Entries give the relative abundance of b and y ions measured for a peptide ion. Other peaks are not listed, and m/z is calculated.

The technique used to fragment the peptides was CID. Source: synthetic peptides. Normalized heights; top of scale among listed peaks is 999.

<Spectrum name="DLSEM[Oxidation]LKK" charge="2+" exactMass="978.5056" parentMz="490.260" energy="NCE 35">
<peak_mz>147.113 229.118 275.208 316.150 332.689 376.205 388.292 417.207 432.747 445.193 535.327 592.228 664.370 705.312 751.402 833.407</peak_mz>
<RelativeIntensity>60 200 50 50 10 380 40 30 989 60 110 60 150 150 999 80</RelativeIntensity>
<ann>"y1" "b2" "y2" "b3" "y5(2+)" "y6(2+)" "y3" "b7(2+)" "y7(2+)" "b4" "y4" "b5" "y5" "b6" "y6" "b7"</ann>
</Spectrum>

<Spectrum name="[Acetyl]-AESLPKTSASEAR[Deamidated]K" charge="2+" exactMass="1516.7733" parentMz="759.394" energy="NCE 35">
<peak_mz>243.098 304.198 330.130 375.235 425.717 428.724 443.214 489.764 504.278 507.759 538.291 540.266 572.280 591.310 594.833 607.799 638.349 662.347 668.361 686.341 702.870 749.379 769.409 850.427 856.441 927.478 978.521 1014.510 1075.574 1143.553 1188.658 1214.590 1275.690 1371.675</peak_mz>
<RelativeIntensity>60 50 190 50 310 20 170 20 40 10 320 40 60 70 50 60 290 190 60 90 150 380 40 140 170 20 50 30 999 90 30 130 30 50</RelativeIntensity>
<ann>"b2" "y2" "b3" "y3" "y8(2+)" "b8(2+)" "b4" "y9(2+)" "y4" "b10(2+)" "y10(2+)" "b5" "b11(2+)" "y5" "y11(2+)" "b12(2+)" "y12(2+)" "y6" "b6" "b13(2+)" "y13(2+)" "y7" "b7" "y8" "b8" "b9" "y9" "b10" "y10" "b11" "y11" "b12" "y12" "b13"</ann>
</Spectrum>

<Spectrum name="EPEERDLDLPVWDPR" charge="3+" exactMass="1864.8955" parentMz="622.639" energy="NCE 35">
<peak_mz>272.172 385.203 387.199 441.745 492.717 499.259 549.259 555.801 573.278 597.786 613.314 641.289 647.320 672.346 691.365 740.359 756.316 769.399 797.873 820.407 868.934 869.400 882.483 984.427 997.510 1097.511</peak_mz>
<RelativeIntensity>969 859 60 100 50 200 100 30 400 30 230 10 70 130 20 30 20 759 999 20 20 20 20 40 20 90</RelativeIntensity>
<ann>"y2" "y6(2+)" "y3" "y7(2+)" "b8(2+)" "y8(2+)" "b9(2+)" "y9(2+)" "y4" "b10(2+)" "y10(2+)" "b5" "b11(2+)" "y5" "y11(2+)" "b12(2+)" "b6" "y6" "b13(2+)" "y13(2+)" "y14(2+)" "b7" "y7" "b8" "y8" "b9"</ann>
</Spectrum>

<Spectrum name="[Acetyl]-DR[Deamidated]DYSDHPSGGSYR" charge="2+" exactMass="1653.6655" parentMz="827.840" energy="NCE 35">
<peak_mz>315.130 425.214 430.157 482.236 488.218 531.734 539.257 593.220 613.265 626.289 670.779 723.342 740.784 749.321 795.279 860.401 932.338 975.428 1029.391 1062.460 1116.423 1225.523 1230.466 1317.498 1340.550 1480.561</peak_mz>
<RelativeIntensity>10 30 40 20 10 10 90 50 360 90 589 999 220 330 80 440 320 70 20 130 30 110 10 20 90 40</RelativeIntensity>
<ann>"b2" "y3" "b3" "y4" "y9(2+)" "y10(2+)" "y5" "b4" "y11(2+)" "y6" "y12(2+)" "y7" "b13(2+)" "y13(2+)" "b6" "y8" "b7" "y9" "b8" "y10" "b9" "y11" "b11" "b12" "y12" "b13"</ann>
</Spectrum>

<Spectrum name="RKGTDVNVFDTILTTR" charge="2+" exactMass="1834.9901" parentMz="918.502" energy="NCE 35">
<peak_mz>285.203 342.225 377.214 443.272 490.298 558.299 566.791 603.382 617.315 639.856 657.368 673.857 704.430 730.399 771.411 776.404 780.923 819.457 831.446 840.452 870.479 966.525 1017.548 1065.594 1132.575 1179.637 1233.622 1278.705 1346.706 1393.732 1459.790 1551.801 1560.838 1661.886 1679.896</peak_mz>
<RelativeIntensity>10 10 10 20 30 579 10 30 20 20 60 20 999 30 60 10 20 60 40 80 70 60 60 40 909 70 20 889 50 30 50 80 20 30 60</RelativeIntensity>
<ann>"b2" "b3" "y3" "b4" "y4" "b5" "b10(2+)" "y5" "b11(2+)" "y11(2+)" "b6" "b12(2+)" "y6" "b13(2+)" "b7" "y14(2+)" "b14(2+)" "y7" "b15(2+)" "y15(2+)" "b8" "y8" "b9" "y9" "b10" "y10" "b11" "y11" "b12" "y12" "b13" "y14" "b14" "b15" "y15"</ann>
</Spectrum>

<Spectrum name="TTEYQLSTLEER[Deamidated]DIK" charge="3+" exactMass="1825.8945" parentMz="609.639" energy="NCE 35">
<peak_mz>203.103 260.197 266.658 331.179 332.145 375.224 395.701 452.243 495.209 502.767 532.309 546.283 602.825 623.267 661.352 666.854 726.846 736.351 748.386 784.360 790.394 812.907 823.383 840.902 863.431 903.478 924.431 1004.526 1037.515 1091.558 1166.558 1567.712</peak_mz>
<RelativeIntensity>100 270 90 70 60 370 80 110 480 150 450 400 250 250 529 40 60 460 150 320 999 490 350 759 80 230 200 130 100 100 70 30</RelativeIntensity>
<ann>"b2" "y2" "y4(2+)" "y5(2+)" "b3" "y3" "y6(2+)" "y7(2+)" "b4" "y8(2+)" "y4" "y9(2+)" "y10(2+)" "b5" "y5" "y11(2+)" "b12(2+)" "b6" "y12(2+)" "b13(2+)" "y6" "y13(2+)" "b7" "b14(2+)" "y14(2+)" "y7" "b8" "y8" "b9" "y9" "b10" "b13"</ann>
</Spectrum>